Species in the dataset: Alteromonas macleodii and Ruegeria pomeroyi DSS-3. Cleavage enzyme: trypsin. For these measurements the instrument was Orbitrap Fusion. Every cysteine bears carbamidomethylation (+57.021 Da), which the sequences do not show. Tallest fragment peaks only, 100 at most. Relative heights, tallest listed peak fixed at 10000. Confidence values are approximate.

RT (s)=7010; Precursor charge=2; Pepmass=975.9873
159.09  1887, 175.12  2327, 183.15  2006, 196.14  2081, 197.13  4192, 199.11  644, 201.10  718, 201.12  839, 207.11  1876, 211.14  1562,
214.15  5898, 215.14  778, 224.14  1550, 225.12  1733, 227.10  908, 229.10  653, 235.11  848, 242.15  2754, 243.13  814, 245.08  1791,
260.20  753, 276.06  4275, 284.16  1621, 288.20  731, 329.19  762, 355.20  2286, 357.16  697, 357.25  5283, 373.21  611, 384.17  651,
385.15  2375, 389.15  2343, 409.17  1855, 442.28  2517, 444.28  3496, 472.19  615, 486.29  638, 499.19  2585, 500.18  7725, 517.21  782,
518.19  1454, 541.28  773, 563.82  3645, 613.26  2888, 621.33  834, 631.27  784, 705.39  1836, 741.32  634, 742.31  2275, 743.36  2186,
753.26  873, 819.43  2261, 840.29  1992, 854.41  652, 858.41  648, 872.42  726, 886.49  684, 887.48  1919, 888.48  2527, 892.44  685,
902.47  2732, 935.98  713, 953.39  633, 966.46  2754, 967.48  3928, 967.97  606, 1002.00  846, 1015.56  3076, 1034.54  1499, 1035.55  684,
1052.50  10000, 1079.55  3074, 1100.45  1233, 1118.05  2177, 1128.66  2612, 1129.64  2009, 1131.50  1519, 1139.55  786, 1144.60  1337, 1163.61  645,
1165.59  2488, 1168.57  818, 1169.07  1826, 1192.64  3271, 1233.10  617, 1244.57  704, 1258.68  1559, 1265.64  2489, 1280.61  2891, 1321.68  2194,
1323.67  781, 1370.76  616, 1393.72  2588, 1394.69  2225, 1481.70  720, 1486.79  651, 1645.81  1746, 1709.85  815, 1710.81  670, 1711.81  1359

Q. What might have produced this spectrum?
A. QICDLELLM[Oxidation]NGGFSPLK, 99%

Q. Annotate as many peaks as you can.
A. y2+ = 260.20, y3+ = 357.25, y4+ = 444.28, y7+ = 705.39, y8+ = 819.43, y9+ = 966.46, y10+ = 1079.55, y11+ = 1192.64, y12+ = 1321.68, y15+ = 1709.85, b2+ = 242.15, b4+ = 517.21, b7+ = 872.42, y9-CH4SO+ = 902.47, y10-CH4SO+ = 1015.56, y13-CH4SO+ = 1370.76, y15-CH4SO+ = 1645.81, b2-H2O+ = 224.14, b2-NH3+ = 225.12, b3-H2O+ = 384.17, b3-NH3+ = 385.15, b4-H2O+ = 499.19, b4-NH3+ = 500.18, b5-NH3+ = 613.26, b6-H2O+ = 741.32, b6-NH3+ = 742.31, b7-H2O+ = 854.41, a2+ = 214.15, precursor-NH3++ = 967.48, int ICD = 389.15, int CDLE = 518.19

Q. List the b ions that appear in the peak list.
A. b2, b4 and b7.